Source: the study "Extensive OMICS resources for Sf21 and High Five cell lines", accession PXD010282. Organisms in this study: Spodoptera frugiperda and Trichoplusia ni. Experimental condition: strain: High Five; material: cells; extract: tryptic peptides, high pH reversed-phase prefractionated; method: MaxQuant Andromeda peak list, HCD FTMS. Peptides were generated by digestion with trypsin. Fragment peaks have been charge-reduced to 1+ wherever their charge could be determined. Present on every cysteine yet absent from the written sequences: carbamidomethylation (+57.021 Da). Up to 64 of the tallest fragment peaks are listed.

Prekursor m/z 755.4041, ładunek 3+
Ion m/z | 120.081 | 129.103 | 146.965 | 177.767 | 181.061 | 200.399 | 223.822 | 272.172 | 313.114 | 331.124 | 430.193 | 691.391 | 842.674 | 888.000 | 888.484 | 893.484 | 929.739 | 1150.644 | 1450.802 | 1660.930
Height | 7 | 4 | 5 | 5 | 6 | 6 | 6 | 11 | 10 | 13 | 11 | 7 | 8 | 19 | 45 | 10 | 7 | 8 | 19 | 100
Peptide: KPYTNQRVSISESVIDSGKR
Estimated confidence: 60%
Precursor neutral mass: 2263.190 Da
Fragment annotation: 888.484 is b(7), 1660.930 is y(15)